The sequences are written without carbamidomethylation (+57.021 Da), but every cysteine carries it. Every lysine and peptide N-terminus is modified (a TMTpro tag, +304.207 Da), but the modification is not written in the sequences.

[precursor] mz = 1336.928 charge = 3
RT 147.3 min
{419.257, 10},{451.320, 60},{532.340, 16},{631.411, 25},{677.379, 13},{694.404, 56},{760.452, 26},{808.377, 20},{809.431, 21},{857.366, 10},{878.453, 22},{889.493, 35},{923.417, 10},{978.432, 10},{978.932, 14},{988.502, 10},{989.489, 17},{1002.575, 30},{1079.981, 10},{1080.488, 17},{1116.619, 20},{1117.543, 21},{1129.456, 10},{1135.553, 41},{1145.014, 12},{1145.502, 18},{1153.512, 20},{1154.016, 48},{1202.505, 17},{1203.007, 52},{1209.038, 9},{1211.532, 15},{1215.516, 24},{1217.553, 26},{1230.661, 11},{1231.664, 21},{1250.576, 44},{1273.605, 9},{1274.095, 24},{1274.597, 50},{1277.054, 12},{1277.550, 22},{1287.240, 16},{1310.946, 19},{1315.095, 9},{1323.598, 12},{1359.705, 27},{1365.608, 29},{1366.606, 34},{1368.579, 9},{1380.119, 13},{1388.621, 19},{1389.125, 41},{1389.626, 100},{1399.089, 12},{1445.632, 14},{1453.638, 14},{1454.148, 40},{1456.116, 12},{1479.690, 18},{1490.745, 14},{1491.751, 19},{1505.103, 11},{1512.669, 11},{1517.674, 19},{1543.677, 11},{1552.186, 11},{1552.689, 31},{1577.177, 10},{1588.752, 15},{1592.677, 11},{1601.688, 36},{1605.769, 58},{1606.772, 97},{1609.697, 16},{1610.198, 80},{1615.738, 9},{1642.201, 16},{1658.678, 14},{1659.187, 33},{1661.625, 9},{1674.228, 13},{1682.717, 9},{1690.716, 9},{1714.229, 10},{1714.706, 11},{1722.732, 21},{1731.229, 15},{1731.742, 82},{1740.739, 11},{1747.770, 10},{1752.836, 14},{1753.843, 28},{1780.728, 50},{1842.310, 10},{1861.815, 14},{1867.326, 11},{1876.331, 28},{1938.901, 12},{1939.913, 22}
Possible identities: {"NIVEELNNEMDFWQNDHIDDEQS[Phospho]DQDK": "near certain"}
Mods: phosphorylation on S23; Calculated mass: 4007.7654 Da; Intensity explained: 49%; Cleavages seen: 18 of 26; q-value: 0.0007; Protein match: DUF726-domain-containing protein (PF3D7_1205900, Q8I5Y6); Species: Plasmodium falciparum; Precursor neutral mass: 4007.762 Da; Residues the ladder does not order: W13-D16, H17-I18, E21-S23, Q25-D26
Labelled peaks: 1389.626 b20++ M+2 | 1606.772 b11+ M+1 | 451.320 y1+ | 1605.769 b11+ | 694.404 y3+ | 1154.016 y16-H3PO4++ M+1 | 1250.576 y8-H3PO4+ | 1135.553 y7-H3PO4+ | 1389.125 b20++ M+1 | 889.493 b5+ | 1366.606 y9-H3PO4+ M+1 | 1002.575 b6+ | 1365.608 y9-H3PO4+ | 1753.843 b12+ M+1 | 1359.705 b9+ | 760.452 b4+ | 631.411 b3+ | 1215.516 y7-H2O+ | 878.453 y5-H3PO4+ | 809.431 y4+ | 1116.619 b7+ | 808.377 y11-H3PO4++ | 1153.512 y16-H3PO4++ | 1491.751 b10+ M+1 | 1388.621 b20++ | 1202.505 y16++ | 1080.488 y15-H3PO4++ M+1 | 532.340 b2+ | 1588.752 b11-NH3+ | 1490.745 b10+ | 1752.836 b12+ | 677.379 y3-NH3+ | 1380.119 b20-NH3++ | 1230.661 b8+ | 1079.981 y15-H3PO4++ | 857.366 y11++ | 419.257 b1+ | 1273.605 b18++ | 1615.738 y11-H3PO4+

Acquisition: organism=Plasmodium falciparum 3D7. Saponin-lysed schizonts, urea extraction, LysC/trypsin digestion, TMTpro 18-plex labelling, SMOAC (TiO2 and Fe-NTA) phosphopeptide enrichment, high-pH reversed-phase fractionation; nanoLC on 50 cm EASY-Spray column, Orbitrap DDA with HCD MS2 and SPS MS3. Sample conditions: strain: 3D7; material: schizonts; treatment: compound 2 for 2 h then washout for 15 min; extract: phosphopeptides (SMOAC TiO2 and Fe-NTA), high pH reversed-phase fraction; tmt mix: PKG-GFP control, pkg T695A and pkg T695E lines (rapamycin treated), 3 biological x 2 technical replicates; fraction: 4. Proteolytic enzyme: trypsin. Instrument: Orbitrap Eclipse (fragmentation by CID).